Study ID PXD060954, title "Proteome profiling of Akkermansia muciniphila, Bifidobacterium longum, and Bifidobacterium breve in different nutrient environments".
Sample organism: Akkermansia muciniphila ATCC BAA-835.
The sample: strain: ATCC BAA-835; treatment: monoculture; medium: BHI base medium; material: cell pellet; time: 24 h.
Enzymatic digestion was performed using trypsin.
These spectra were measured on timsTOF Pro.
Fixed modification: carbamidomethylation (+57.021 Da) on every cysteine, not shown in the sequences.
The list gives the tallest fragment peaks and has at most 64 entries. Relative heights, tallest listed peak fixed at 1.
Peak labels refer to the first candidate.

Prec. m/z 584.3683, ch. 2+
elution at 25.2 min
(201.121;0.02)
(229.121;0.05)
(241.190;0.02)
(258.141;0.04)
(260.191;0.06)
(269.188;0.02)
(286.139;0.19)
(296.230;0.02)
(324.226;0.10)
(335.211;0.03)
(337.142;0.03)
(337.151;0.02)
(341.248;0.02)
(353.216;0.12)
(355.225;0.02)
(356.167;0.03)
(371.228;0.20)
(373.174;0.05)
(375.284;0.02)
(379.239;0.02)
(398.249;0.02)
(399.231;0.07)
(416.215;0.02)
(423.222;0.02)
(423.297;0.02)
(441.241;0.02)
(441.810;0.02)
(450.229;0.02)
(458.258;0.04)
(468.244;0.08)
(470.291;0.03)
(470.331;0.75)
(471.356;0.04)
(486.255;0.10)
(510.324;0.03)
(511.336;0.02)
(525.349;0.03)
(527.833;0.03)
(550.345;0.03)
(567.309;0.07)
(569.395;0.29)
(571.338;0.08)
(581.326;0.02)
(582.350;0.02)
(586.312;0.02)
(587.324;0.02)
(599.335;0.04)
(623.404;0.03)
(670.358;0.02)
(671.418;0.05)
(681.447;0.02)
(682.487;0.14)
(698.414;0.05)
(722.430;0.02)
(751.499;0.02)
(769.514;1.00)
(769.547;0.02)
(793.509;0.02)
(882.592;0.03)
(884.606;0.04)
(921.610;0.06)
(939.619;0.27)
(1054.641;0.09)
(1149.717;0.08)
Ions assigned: 470.33 y4, 569.40 y5, 682.49 y6, 769.51 y7, 882.59 y8, 441.81 y8^2+, 939.62 y9, 1054.64 y10, 527.83 y10^2+, 229.12 b2, 286.14 b3, 399.23 b4, 486.26 b5, 599.34 b6, 698.41 b7, 751.50 y7-H2O, 921.61 y9-H2O, 468.24 b5-H2O, 581.33 b6-H2O, 201.12 a2, 258.14 a3, 371.23 a4, 458.26 a5, 324.23 internal PLL, 423.30 internal LVPL
Best hit: LDGLSLVPLLK
Estimated confidence: secure, 99%
Chemical formula: C55H98N12O15; Calculated mass: 1166.7275 Da; Mass error: -4.6 ppm; Intensity explained: 75%; Backbone bonds with an ion: 7 of 10; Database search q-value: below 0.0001; Neutral mass: 1166.722 Da; Stretches of unproven order: P8-K11